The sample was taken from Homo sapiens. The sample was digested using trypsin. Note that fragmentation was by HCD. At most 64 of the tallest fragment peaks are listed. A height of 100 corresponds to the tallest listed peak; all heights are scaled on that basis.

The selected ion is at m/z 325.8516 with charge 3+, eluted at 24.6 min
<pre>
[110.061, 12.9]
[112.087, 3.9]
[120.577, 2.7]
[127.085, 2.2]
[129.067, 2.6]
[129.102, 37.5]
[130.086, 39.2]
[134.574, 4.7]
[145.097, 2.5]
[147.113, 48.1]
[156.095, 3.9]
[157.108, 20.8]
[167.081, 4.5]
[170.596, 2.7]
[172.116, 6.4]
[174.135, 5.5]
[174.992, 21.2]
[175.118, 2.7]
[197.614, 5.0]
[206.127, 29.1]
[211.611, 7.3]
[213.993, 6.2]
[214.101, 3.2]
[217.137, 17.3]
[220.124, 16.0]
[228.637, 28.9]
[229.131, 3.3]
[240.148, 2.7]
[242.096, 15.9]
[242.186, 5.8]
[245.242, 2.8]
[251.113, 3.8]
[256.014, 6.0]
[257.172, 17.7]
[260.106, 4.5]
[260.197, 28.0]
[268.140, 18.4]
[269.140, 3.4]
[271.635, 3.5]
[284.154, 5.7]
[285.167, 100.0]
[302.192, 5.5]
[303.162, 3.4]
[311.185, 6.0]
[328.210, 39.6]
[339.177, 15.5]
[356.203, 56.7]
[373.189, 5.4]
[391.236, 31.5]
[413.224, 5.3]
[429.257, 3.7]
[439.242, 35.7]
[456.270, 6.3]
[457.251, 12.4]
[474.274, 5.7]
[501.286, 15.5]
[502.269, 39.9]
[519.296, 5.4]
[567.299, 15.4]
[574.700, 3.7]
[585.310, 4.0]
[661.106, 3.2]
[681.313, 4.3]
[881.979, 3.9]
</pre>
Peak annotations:
* 112.087 = R-NH3 immonium
* 129.102 = y1-H2O
* 130.086 = y1-NH3
* 134.574 = b2-NH3++
* 147.113 = y1
* 220.124 = b4-H2O++
* 229.131 = b4++
* 242.186 = y2-H2O
* 257.172 = a2
* 260.106 = internal QM
* 260.197 = y2
* 268.140 = b2-NH3
* 284.154 = b5-H2O++
* 285.167 = b2
* 328.210 = a3
* 339.177 = b3-NH3
* 356.203 = b3
* 373.189 = internal QML
* 391.236 = y3
* 429.257 = a4
* 439.242 = b4-H2O
* 457.251 = b4
* 501.286 = y4-H2O
* 502.269 = y4-NH3
* 519.296 = y4
* 567.299 = b5-H2O
* 585.310 = b5
ID: RQATQMLK
Confidence in the match: 99%
Elemental formula: C40H74N14O12S
Order not shown by the fragments: R1-Q2